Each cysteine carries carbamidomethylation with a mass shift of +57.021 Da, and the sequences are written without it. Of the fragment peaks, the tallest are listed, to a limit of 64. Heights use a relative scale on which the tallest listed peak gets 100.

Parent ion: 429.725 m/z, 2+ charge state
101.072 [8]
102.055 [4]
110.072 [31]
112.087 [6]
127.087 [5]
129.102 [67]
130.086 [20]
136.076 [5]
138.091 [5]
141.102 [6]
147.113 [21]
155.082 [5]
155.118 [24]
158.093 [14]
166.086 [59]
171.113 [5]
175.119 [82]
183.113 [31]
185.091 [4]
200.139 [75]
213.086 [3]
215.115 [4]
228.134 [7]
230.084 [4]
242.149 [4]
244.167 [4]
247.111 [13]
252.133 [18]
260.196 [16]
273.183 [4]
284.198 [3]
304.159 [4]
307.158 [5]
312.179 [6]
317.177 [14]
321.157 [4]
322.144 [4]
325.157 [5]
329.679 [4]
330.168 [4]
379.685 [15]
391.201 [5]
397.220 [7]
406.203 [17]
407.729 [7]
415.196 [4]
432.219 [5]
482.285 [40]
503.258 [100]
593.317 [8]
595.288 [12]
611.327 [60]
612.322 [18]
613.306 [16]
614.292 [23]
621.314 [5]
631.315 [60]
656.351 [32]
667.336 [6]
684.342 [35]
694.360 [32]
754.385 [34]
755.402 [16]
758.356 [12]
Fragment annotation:
- 175.119: y_1
- 304.159: y_2
- 432.219: y_3
- 503.258: y_4
- 252.133: y_4^2
- 631.315: y_5
- 228.134: b_2
- 158.093: y_1-NH3
- 415.196: y_3-NH3
- 613.306: y_5-H2O
- 614.292: y_5-NH3
- 307.158: y_5-H2O^2
- 200.139: a_2
- 101.072: imm. Q
- 102.055: imm. E
- 112.087: imm. R-NH3
Matches:
- NLQAQER | 0.98
PTMs: none; Chemical formula: C34H59N13O13; Matched intensity: 37%; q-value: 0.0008; Species: Homo sapiens; Observed mass: 857.435 Da; Order not shown by the fragments: N1-L2

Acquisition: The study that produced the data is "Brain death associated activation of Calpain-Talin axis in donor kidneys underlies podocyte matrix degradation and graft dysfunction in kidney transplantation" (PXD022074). Derived from Homo sapiens. Experimental condition: run type: fraction series; material: kidney cortex biopsy, pooled; fraction: gel slice 06. Proteins were digested with trypsin. Which instrument? Q Exactive HF.